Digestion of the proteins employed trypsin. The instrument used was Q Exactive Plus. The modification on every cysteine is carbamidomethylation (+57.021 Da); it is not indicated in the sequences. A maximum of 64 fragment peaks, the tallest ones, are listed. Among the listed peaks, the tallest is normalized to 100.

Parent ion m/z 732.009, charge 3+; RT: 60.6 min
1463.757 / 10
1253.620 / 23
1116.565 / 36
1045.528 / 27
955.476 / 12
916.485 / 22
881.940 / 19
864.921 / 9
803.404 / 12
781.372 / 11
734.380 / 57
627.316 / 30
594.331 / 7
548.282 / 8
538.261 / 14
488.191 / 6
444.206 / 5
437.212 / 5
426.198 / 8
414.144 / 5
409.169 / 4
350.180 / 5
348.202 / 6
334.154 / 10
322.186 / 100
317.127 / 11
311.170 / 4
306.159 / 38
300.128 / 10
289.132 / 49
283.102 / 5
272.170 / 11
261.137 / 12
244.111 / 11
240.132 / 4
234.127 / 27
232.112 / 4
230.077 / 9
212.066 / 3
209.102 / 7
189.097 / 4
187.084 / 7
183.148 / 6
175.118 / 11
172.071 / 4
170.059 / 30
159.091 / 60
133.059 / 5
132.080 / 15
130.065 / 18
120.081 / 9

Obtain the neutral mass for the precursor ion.
2193.005 Da, i.e. (m/z − 1.00728) × 3.

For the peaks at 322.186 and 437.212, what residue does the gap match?
Measured gap 115.026 versus residue mass 115.027: a match to aspartate (D).

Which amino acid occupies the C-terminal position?
Arginine, symbol R.

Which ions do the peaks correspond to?
imm. F: 120.081
imm. W: 159.091
NG internal: 172.071
y1+: 175.118
HA internal: 209.102
NGQ internal: 300.128
a2+: 306.159
y2+: 322.186
b2+: 334.154
PIH internal: 348.202
y3+: 437.212
b4-NH3+: 488.191
y4+: 538.261
PIHAE internal: 548.282
y11-H3PO4++: 627.316
y6+: 734.380
y13++: 781.372
y7-H3PO4+: 803.404
y16-H3PO4++: 881.940
y8-H3PO4+: 916.485
y17-H3PO4++: 955.476
y9-H3PO4+: 1045.528
y10-H3PO4+: 1116.565
y11-H3PO4+: 1253.620
y13-H3PO4+: 1463.757

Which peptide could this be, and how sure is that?
WFNGQPIHAELS[+79.9663]PVTDFR - 99%

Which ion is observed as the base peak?
The ion observed at m/z 322.186 is y2+. It represents the last 2 residues (FR), charge 1+.

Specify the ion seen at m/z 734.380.
m/z 734.380 represents y6+, namely the last 6 residues (PVTDFR), charge 1+.

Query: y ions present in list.
y1, y2, y3, y4, y6 and y13.

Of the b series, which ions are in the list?
b2.